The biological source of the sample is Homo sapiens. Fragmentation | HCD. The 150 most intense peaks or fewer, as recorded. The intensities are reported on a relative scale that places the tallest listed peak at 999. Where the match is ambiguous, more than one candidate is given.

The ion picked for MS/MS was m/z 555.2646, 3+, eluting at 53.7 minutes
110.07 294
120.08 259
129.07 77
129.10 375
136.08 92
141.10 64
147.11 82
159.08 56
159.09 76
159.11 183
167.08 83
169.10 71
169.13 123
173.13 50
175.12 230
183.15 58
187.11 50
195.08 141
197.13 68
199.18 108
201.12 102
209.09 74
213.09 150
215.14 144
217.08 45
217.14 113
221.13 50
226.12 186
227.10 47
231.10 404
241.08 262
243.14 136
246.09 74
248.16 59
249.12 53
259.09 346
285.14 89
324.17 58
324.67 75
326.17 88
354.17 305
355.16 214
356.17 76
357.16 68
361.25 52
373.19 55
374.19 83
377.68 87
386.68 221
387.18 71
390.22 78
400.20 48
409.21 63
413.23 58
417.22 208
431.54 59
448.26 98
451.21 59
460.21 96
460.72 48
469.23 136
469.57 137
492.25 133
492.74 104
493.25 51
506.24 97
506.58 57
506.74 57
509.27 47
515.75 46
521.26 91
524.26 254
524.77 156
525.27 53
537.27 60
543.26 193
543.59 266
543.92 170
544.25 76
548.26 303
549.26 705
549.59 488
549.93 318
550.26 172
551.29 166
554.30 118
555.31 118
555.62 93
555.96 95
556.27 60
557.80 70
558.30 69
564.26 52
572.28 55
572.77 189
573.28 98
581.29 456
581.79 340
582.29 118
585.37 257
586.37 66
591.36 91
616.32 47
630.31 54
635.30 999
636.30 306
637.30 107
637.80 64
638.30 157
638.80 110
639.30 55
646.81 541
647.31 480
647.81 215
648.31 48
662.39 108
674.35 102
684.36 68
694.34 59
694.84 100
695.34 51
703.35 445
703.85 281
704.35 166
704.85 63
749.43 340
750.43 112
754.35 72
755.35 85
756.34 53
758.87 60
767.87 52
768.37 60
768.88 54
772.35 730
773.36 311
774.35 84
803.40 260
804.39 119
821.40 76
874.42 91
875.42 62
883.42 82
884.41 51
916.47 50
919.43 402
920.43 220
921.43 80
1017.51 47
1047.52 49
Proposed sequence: EELMNKFHSMNQR
Confidence: 0.99
Theoretical neutral mass: 1662.7606 Da | Intensity explained: 64% | Neutral mass: 1662.772 Da
Ions assigned: Imm-H = 110.07 | Imm-F = 120.08 | y1 = 175.12 | a2 = 231.10 | b2-H2O = 241.08 | int NK = 243.14 | int MN = 246.09 | b2 = 259.09 | int FH = 285.14 | b3-H2O = 354.17 | b6^2+ = 373.19 | int MNK = 374.19 | y6-H2O^2+ = 377.68 | y6^2+ = 386.68 | y6^2+ 13C = 387.18 | int NKF = 390.22 | y3-NH3 = 400.20 | y3 = 417.22 | y10^3+ = 431.54 | y7-H2O^2+ = 451.21 | y7^2+ = 460.21 | y7^2+ 13C = 460.72 | y11^3+ = 469.23 | y11^3+ 13C = 469.57 | b8-H2O^2+ = 506.24 | b8-H2O^2+ 13C = 506.74 | y8-NH3^2+ = 515.75 | int MNKF = 521.26 | y8^2+ = 524.26 | y8^2+ 13C = 524.77 | y8^2+ 13C2 = 525.27 | y4 = 548.26 | prec-H2O^3+ = 549.26 | prec-H2O^3+ 13C = 549.59 | prec-H2O^3+ 13C2 = 549.93 | prec-H2O^3+ 13C3 = 550.26 | y9-H2O^2+ = 572.28 | y9-NH3^2+ = 572.77 | y9-NH3^2+ 13C = 573.28 | y9^2+ = 581.29 | y9^2+ 13C = 581.79 | y9^2+ 13C2 = 582.29 | y5 = 635.30 | y5 13C = 636.30 | y5 13C2 = 637.30 | y10-NH3^2+ = 638.30 | y10-NH3^2+ 13C = 638.80 | y10-NH3^2+ 13C2 = 639.30 | y10^2+ = 646.81 | y10^2+ 13C = 647.31 | y10^2+ 13C2 = 647.81 | y10^2+ 13C3 = 648.31 | y11-H2O^2+ = 694.34 | y11-NH3^2+ = 694.84 | y11-NH3^2+ 13C = 695.34 | y11^2+ = 703.35 | y11^2+ 13C = 703.85 | y11^2+ 13C2 = 704.35 | y11^2+ 13C3 = 704.85 | y6-H2O = 754.35 | y12-H2O^2+ = 758.87 | y12^2+ = 767.87 | y12^2+ 13C = 768.37 | y12^2+ 13C2 = 768.88 | y6 = 772.35 | y6 13C = 773.36 | b7-H2O = 874.42 | b7-H2O 13C = 875.42 | y7 = 919.43 | y7 13C = 920.43 | y7 13C2 = 921.43 | y8 = 1047.52